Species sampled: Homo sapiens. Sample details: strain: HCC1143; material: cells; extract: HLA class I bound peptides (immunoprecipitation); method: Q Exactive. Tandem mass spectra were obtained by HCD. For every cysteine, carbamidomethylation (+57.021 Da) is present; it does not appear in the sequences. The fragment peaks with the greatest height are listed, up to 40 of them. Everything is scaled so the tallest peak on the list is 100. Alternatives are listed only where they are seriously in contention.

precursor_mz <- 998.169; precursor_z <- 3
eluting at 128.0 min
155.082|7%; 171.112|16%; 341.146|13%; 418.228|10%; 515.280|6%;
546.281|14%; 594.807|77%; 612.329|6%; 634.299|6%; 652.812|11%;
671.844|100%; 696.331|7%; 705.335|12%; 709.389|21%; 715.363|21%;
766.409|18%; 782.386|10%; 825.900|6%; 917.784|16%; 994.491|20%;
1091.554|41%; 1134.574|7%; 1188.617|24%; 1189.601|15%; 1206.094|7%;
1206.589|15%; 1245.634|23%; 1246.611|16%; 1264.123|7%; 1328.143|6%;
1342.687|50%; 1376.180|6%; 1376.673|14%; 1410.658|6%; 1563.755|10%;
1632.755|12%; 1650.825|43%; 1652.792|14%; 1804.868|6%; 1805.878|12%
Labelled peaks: 155.082 is PG internal | 171.112 is b2 | 341.146 is PQD internal | 418.228 is y4 | 515.280 is y5 | 546.281 is y11(2+) | 594.807 is y12(2+) | 612.329 is y6 | 671.844 is y14(2+) | 709.389 is y7 | 715.363 is y15(2+) | 766.409 is y8 | 782.386 is b16(2+) | 825.900 is b17(2+) | 917.784 is y28(3+) | 994.491 is y10 | 1091.554 is y11 | 1188.617 is y12 | 1206.094 is y25(2+) | 1206.589 is y25(2+) isotope | 1245.634 is y13 | 1328.143 is b28-NH3(2+) | 1342.687 is y14 | 1376.180 is y28(2+) | 1376.673 is y28(2+) isotope | 1563.755 is b16 | 1650.825 is b17 | 1804.868 is b19 | 1805.878 is b19 isotope
Likeliest peptide: VAAPQDGSPRVPASETSPGPPPMGPPPPSSK (90%)
Chemical formula: C130H206N36O43S
Monoisotopic mass: 2991.4760 Da
Matched intensity: 85%
Cleavages seen: 14 of 30
Source protein: Steroid receptor RNA activator 1 (SRA1, Q9HD15)
Residues: 41-71